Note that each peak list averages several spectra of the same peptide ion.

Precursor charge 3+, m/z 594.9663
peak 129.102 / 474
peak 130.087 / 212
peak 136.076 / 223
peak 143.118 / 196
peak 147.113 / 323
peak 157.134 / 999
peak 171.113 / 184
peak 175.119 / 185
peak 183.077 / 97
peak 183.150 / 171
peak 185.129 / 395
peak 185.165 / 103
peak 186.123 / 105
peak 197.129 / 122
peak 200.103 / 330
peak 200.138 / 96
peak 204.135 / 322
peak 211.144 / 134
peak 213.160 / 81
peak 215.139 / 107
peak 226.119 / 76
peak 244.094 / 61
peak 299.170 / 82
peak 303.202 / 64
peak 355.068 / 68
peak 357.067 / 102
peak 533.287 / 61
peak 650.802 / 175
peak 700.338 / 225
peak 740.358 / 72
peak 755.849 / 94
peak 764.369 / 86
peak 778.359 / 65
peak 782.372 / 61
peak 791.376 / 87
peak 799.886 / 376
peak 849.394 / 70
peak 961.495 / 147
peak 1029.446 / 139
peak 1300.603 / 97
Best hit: AIAQVGTISANSDETVGK with a sodium ion in place of a proton (+21.982 Da) (unlocalised)
Match probability: 90%
Also possible: none found
Protein: Chaperonin GroEL (groEL, P0A6F5)
Location: 143-160
Fragment assignments:
* 147.11 = y1
* 204.14 = y2
* 303.20 = y3
* 1029.45 = y10
* 1300.60 = y13
* 650.80 = y13++
* 700.34 = y14++
* 764.37 = y15++
* 799.89 = y16++
* 185.13 = b2
* 129.10 = y1-H2O
* 130.09 = y1-NH3
* 186.12 = y2-H2O
* 755.85 = y15-NH3++
* 791.38 = y16-NH3++
* 157.13 = a2
* 197.13 = int TI-H2O
* 200.10 = int AQ
* 215.14 = int TI
* 299.17 = int AQV

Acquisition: organism=Escherichia coli. The peptide ions were fragmented by HCD.